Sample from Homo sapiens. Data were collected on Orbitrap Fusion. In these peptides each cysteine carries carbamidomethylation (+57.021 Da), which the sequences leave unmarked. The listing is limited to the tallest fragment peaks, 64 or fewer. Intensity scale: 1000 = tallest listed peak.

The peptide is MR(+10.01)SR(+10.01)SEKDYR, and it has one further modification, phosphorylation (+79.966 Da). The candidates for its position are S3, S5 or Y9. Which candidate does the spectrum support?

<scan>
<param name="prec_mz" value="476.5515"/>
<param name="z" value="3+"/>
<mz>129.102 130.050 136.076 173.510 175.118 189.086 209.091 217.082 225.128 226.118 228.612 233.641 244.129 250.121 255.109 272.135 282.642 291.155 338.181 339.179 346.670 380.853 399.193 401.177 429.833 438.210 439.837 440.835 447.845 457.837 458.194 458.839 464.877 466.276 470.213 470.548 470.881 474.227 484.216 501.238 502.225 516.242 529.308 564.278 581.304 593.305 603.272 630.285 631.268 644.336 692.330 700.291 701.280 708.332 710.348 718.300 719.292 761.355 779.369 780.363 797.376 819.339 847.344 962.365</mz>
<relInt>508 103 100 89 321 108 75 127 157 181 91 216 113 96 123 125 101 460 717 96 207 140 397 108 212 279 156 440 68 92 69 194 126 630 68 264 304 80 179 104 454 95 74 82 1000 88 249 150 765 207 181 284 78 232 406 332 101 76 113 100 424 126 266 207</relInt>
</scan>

S3 accounts for y6++ at 399.193, b4 at 631.268 and y6 at 797.376, which S5 cannot do. S3 fits y2 at 338.181, y4 at 581.304 and b4 at 631.268; the alternative, Y9, fails to. The site is S3, and the peptide is written MR(+10.01)S(+79.97)R(+10.01)SEKDYR.

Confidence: 90%
Matched peaks: 136.076 = imm(Y), 175.118 = y1, 189.086 = internal SE-CO, 217.082 = internal SE, 244.129 = internal KD, 282.642 = y4-NH3++, 291.155 = y4++, 338.181 = y2, 339.179 = y2 M+1, 346.670 = y5-H2O++, 399.193 = y6++, 470.548 = p-H2O+++, 470.881 = p-NH3+++, 564.278 = y4-NH3, 581.304 = y4, 603.272 = a4, 631.268 = b4, 692.330 = y5-H2O, 700.291 = b5-H2O, 701.280 = b5-NH3, 710.348 = y5, 718.300 = b5, 719.292 = b5 M+1, 779.369 = y6-H2O, 780.363 = y6-NH3, 797.376 = y6, 819.339 = a6, 847.344 = b6